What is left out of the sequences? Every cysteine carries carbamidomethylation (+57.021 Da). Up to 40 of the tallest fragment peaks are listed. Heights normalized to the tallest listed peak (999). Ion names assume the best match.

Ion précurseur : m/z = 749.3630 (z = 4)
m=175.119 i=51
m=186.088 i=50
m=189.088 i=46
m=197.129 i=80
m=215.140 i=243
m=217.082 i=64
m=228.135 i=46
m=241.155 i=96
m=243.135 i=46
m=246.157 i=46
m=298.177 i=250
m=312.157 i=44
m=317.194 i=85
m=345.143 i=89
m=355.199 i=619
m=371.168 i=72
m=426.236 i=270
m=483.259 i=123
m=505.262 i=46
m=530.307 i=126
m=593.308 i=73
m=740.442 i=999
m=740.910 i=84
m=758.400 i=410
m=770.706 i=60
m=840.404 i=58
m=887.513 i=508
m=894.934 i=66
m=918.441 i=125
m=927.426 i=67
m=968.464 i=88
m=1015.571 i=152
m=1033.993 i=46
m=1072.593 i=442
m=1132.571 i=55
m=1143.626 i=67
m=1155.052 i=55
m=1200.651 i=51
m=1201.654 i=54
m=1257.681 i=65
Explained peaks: 505.262 (y5); 758.400 (y8); 918.441 (y9); 1132.571 (y11); 1033.993 (y19(2+)); 1155.052 (y21(2+)); 243.135 (b2); 312.157 (b3-18); 215.140 (a2)
Ranking:
#1 ELSEQVLETLHDAMHETLCPGVTDAAK, good, 90%
Modifications: only the fixed ones
Formula: C126H204N34O46S2
Theoretical neutral mass: 2993.4110 Da
Intensity explained: 18%
Bonds covered: 7 of 26
Source protein: Collagen alpha-3(VI) chain (COL6A3, P12111)
Position in protein: 1807-1833
Organism: Homo sapiens
Measured neutral mass: 2993.423 Da

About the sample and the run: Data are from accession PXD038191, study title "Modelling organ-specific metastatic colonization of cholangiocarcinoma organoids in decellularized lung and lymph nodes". The sample is from Homo sapiens. The sample: material: decellularized lung tissue. The peptides come from proteins digested with trypsin. Instrument: Orbitrap Fusion Lumos; fragmentation: HCD.